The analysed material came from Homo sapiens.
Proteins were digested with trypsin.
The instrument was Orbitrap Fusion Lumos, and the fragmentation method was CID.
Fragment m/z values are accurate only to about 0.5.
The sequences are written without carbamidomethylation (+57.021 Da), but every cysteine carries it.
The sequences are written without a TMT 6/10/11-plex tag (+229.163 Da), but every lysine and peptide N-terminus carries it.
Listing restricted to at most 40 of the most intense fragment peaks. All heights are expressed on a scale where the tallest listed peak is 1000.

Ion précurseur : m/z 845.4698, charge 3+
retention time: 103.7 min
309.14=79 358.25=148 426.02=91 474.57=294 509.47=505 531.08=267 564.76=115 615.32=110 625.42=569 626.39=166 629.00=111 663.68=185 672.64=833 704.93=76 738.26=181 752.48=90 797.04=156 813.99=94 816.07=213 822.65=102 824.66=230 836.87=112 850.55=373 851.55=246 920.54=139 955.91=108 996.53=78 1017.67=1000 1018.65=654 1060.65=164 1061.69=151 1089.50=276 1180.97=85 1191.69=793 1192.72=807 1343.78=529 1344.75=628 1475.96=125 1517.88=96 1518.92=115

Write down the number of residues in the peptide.
It has 21 residues.

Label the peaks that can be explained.
- 615.32: y5
- 752.48: y6 +H
- 920.54: y8 +PA
- 1017.67: y9 +P
- 509.47: y9^2
- 1343.78: y12 +PTQ
- 672.64: y12^2
- 738.26: y13^2 +M
- 955.91: y17^2
- 1089.50: y20^2 +PGL
- 358.25: b1 +Q
- 625.42: b4 +PGL
- 850.55: b6 +PQ
- 426.02: b6^2
- 1060.65: b8 +PL
- 531.08: b8^2
- 1191.69: b9 +M
- 1517.88: b12 +PTQ
- 996.53: b17^2
- 1180.97: b20^2 +LQQ
- 626.39: b4 iso1
- 851.55: b6 iso1
- 1018.65: y9 iso1

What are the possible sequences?
QPGLPQPLMPTQPPAHALQQR (0.99)

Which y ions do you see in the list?
y5, y6, y8, y9, y12, y13, y17 and y20.

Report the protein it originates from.
Histone-lysine N-methyltransferase 2D (KMT2D, O14686), residues 3322 to 3342.

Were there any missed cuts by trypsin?
Count: 0.

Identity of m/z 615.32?
The signal at m/z 615.32 corresponds to y5, namely the last 5 residues (ALQQR), charge 1+.